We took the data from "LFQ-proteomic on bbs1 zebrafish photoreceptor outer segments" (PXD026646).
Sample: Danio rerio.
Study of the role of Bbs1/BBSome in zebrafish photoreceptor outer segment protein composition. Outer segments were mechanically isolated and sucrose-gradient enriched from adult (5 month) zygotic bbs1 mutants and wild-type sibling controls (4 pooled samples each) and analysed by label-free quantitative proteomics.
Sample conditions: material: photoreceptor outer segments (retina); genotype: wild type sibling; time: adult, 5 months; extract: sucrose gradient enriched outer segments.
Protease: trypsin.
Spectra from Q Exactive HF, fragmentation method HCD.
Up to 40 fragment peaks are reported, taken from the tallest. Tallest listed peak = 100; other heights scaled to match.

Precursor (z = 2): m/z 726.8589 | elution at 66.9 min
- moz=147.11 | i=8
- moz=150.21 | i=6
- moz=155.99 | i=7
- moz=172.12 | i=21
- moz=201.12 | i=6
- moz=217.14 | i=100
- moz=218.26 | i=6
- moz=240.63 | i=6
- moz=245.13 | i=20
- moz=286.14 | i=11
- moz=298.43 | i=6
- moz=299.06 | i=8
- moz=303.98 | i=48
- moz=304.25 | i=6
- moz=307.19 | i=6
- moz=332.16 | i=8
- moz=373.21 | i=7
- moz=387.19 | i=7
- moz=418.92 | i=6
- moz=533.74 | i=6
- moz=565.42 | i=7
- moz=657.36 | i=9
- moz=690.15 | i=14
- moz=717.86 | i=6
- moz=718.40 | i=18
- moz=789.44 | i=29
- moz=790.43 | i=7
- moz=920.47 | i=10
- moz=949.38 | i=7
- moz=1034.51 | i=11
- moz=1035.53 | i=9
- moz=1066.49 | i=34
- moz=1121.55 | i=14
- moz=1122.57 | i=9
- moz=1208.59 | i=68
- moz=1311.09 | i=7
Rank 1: MISSNMASLEEIK [0.99]
PTMs: none | Precursor error: +2.2 ppm | Share of listed intensity explained: 53% | Bonds covered: 7 of 12 | Protein match: Pyruvate dehydrogenase E1 component subunit alpha (pdha1b, E7F9W7) | Residues: 334-346 | Observed mass: 1451.703 Da | Residues the ladder does not order: M1-I2, S8-I12
Fragment matches:
- moz=147.11 | i=8 | ann=y1
- moz=150.21 | i=6 | ann=unknown
- moz=155.99 | i=7 | ann=unknown
- moz=172.12 | i=21 | ann=unknown
- moz=201.12 | i=6 | ann=int. IS
- moz=217.14 | i=100 | ann=a2
- moz=218.26 | i=6 | ann=unknown
- moz=240.63 | i=6 | ann=unknown
- moz=245.13 | i=20 | ann=b2
- moz=286.14 | i=11 | ann=unknown
- moz=298.43 | i=6 | ann=unknown
- moz=299.06 | i=8 | ann=unknown
- moz=303.98 | i=48 | ann=unknown
- moz=304.25 | i=6 | ann=unknown
- moz=307.19 | i=6 | ann=unknown
- moz=332.16 | i=8 | ann=b3
- moz=373.21 | i=7 | ann=unknown
- moz=387.19 | i=7 | ann=unknown
- moz=418.92 | i=6 | ann=unknown
- moz=533.74 | i=6 | ann=unknown
- moz=565.42 | i=7 | ann=unknown
- moz=657.36 | i=9 | ann=unknown
- moz=690.15 | i=14 | ann=unknown
- moz=717.86 | i=6 | ann=precursor-18(2+)
- moz=718.40 | i=18 | ann=y6
- moz=789.44 | i=29 | ann=y7
- moz=790.43 | i=7 | ann=unknown
- moz=920.47 | i=10 | ann=y8
- moz=949.38 | i=7 | ann=unknown
- moz=1034.51 | i=11 | ann=y9
- moz=1035.53 | i=9 | ann=unknown
- moz=1066.49 | i=34 | ann=unknown
- moz=1121.55 | i=14 | ann=y10
- moz=1122.57 | i=9 | ann=unknown
- moz=1208.59 | i=68 | ann=y11
- moz=1311.09 | i=7 | ann=unknown